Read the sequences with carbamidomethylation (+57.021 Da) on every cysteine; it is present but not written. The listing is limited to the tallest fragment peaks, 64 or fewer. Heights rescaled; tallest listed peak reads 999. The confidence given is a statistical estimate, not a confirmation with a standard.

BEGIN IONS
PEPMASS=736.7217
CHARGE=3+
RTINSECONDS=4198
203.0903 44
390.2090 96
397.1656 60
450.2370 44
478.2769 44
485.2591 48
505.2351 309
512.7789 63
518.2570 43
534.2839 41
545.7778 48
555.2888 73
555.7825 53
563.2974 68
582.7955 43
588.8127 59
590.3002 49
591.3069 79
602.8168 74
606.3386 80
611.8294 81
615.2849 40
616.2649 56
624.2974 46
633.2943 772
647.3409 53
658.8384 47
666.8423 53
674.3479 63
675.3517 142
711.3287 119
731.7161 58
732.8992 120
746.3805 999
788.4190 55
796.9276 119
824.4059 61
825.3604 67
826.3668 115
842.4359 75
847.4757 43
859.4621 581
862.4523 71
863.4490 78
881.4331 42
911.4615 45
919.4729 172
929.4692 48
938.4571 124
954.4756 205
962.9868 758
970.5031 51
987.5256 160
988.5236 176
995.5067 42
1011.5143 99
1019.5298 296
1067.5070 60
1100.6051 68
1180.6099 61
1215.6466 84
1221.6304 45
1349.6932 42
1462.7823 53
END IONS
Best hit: AVISNMQHLNLQIIQDQSR [confident, 99%]
Error: -2.2 ppm | Share of listed intensity explained: 73% | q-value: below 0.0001
Fragment annotation: 390.2090 = y3, 397.1656 = MQH internal, 478.2769 = HLNL internal, 485.2591 = y8-18^2, 505.2351 = y4, 545.7778 = b10-18^2, 602.8168 = b11-17^2, 615.2849 = y5-18, 616.2649 = y5-17, 633.2943 = y5, 666.8423 = b12-17^2, 675.3517 = b12^2, 732.8992 = y12^2, 746.3805 = y6, 788.4190 = y13-17^2, 796.9276 = y13^2, 842.4359 = y7-17, 859.4621 = y7, 862.4523 = y14^2, 881.4331 = b8, 919.4729 = y15^2, 954.4756 = y16-17^2, 962.9868 = y16^2, 970.5031 = y8-17, 987.5256 = y8, 988.5236 = y8+i, 1019.5298 = y17^2, 1100.6051 = y9, 1221.6304 = b11, 1349.6932 = b12, 1462.7823 = b13

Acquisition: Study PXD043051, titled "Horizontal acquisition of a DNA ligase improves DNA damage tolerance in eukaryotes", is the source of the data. The sample material stems from Adineta vaga. Recorded for this sample: material: whole animal soluble protein extract. The proteins were cleaved with trypsin. Source instrument: timsTOF Pro.